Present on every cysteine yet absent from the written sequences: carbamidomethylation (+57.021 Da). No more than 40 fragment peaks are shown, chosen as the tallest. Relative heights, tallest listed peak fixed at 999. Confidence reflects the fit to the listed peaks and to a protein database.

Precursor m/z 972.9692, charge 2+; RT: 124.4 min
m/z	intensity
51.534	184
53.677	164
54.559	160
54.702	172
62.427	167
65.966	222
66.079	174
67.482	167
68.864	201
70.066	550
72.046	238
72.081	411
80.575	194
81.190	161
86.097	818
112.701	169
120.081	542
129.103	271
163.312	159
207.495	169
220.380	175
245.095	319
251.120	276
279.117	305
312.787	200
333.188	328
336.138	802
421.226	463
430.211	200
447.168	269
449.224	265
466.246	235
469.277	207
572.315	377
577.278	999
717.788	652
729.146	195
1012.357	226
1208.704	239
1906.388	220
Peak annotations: y3 +ASR (333.188) | b2 +MF (279.117) | b3 +G (336.138) | b4 +L (449.224) | b5 +Q (577.278) | a2 (251.120) | a4 (421.226) | internal PM(ox) (245.095) | imm. P (70.066) | imm. V (72.081) | imm. L/I (86.097) | imm. F (120.081)
Rank 1: MFGLQPM(ox)PFDGVLYASR (90%)
Molecular formula: C89H133N21O24S2 | Calculated monoisotopic mass: 1943.9274 Da | Precursor mass error: -1.8 ppm | Explained intensity: 50%

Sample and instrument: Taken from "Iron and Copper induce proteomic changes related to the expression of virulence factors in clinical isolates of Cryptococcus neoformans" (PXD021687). Taxonomy: Cryptococcus neoformans VNI. Recorded for this sample: strain: clinical isolate 2807 (VNI); material: cytoplasmic protein extract of yeast cells; medium: minimal medium. The proteins were cleaved with trypsin. Analysis was carried out on Q Exactive HF.